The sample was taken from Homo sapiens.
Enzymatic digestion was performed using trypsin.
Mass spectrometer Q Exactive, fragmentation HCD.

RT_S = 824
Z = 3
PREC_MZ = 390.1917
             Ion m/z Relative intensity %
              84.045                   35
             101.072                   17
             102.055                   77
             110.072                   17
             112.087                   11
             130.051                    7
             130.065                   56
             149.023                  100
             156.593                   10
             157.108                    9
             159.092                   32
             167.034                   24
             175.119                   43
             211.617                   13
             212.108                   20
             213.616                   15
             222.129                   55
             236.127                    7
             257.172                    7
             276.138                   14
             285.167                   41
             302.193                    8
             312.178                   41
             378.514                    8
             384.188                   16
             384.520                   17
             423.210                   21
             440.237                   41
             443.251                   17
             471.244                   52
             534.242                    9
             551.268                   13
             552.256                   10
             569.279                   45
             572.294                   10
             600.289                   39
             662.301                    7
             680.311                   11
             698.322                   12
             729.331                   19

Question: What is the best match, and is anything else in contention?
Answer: RQWEEQHR, almost certain

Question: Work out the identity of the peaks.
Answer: 84.045 [imm E-18], 101.072 [imm Q], 102.055 [imm E], 110.072 [imm H], 112.087 [imm R-17], 156.593 [y2^2+], 157.108 [y1-18], 159.092 [imm W], 175.119 [y1], 212.108 [y3-17^2+], 236.127 [b3^2+], 257.172 [a2], 276.138 [y4-18^2+], 285.167 [b2], 312.178 [y2], 384.188 [parent-18^3+], 384.520 [parent-17^3+], 423.210 [y3-17], 440.237 [y3], 443.251 [a3], 471.244 [b3], 551.268 [y4-18], 552.256 [y4-17], 569.279 [y4], 572.294 [a4], 600.289 [b4], 680.311 [y5-18], 698.322 [y5], 729.331 [b5]